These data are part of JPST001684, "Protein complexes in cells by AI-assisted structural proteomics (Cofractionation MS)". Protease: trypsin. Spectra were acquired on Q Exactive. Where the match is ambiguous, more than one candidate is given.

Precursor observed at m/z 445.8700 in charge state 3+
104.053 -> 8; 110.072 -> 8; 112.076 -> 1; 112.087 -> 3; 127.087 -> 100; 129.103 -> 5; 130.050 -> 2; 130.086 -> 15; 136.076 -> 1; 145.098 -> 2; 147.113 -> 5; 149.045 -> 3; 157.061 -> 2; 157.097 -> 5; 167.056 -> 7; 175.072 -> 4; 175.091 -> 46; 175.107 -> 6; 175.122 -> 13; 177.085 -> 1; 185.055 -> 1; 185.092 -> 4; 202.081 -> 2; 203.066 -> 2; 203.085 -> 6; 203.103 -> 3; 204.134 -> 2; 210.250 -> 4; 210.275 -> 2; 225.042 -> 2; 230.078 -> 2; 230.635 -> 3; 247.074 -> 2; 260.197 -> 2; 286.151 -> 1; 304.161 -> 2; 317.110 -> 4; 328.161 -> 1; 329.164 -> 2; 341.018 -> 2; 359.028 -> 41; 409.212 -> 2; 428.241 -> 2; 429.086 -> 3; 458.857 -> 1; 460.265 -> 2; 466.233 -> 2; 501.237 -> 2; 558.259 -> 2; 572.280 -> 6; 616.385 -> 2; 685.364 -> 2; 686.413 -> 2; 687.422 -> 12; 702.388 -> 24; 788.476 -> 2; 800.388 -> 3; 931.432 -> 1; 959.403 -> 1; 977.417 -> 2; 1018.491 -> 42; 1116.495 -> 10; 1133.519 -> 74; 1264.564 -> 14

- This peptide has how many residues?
  It has 11 residues.

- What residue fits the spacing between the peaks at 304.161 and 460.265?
  It works out to 156.104, which fits arginine (R) (residue mass 156.101).

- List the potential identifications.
  AMDSNDLERER
Assignment confidence: firm, 99%

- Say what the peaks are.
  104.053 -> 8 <Imm-M>; 110.072 -> 8 <none>; 112.076 -> 1 <none>; 112.087 -> 3 <Imm-R-NH3>; 127.087 -> 100 <none>; 129.103 -> 5 <none>; 130.050 -> 2 <none>; 130.086 -> 15 <none>; 136.076 -> 1 <none>; 145.098 -> 2 <none>; 147.113 -> 5 <none>; 149.045 -> 3 <none>; 157.061 -> 2 <none>; 157.097 -> 5 <none>; 167.056 -> 7 <none>; 175.072 -> 4 <DS-CO internal>; 175.091 -> 46 <a2>; 175.107 -> 6 <none>; 175.122 -> 13 <y1>; 177.085 -> 1 <none>; 185.055 -> 1 <DS-H2O internal>; 185.092 -> 4 <none>; 202.081 -> 2 <SN internal>; 203.066 -> 2 <DS internal>; 203.085 -> 6 <b2>; 203.103 -> 3 <none>; 204.134 -> 2 <none>; 210.250 -> 4 <none>; 210.275 -> 2 <none>; 225.042 -> 2 <none>; 230.078 -> 2 <ND internal>; 230.635 -> 3 <y3++>; 247.074 -> 2 <MD internal>; 260.197 -> 2 <none>; 286.151 -> 1 <y2-H2O>; 304.161 -> 2 <y2>; 317.110 -> 4 <DSN internal>; 328.161 -> 1 <none>; 329.164 -> 2 <none>; 341.018 -> 2 <none>; 359.028 -> 41 <none>; 409.212 -> 2 <y6++>; 428.241 -> 2 <none>; 429.086 -> 3 <none>; 458.857 -> 1 <none>; 460.265 -> 2 <y3>; 466.233 -> 2 <y7++>; 501.237 -> 2 <y8-NH3++>; 558.259 -> 2 <y9-H2O++>; 572.280 -> 6 <y4-NH3>; 616.385 -> 2 <none>; 685.364 -> 2 <y5-NH3>; 686.413 -> 2 <none>; 687.422 -> 12 <none>; 702.388 -> 24 <y5>; 788.476 -> 2 <none>; 800.388 -> 3 <y6-NH3>; 931.432 -> 1 <none>; 959.403 -> 1 <none>; 977.417 -> 2 <none>; 1018.491 -> 42 <y8>; 1116.495 -> 10 <y9-NH3>; 1133.519 -> 74 <y9>; 1264.564 -> 14 <y10>

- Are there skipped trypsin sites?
  1, C-terminal to R9.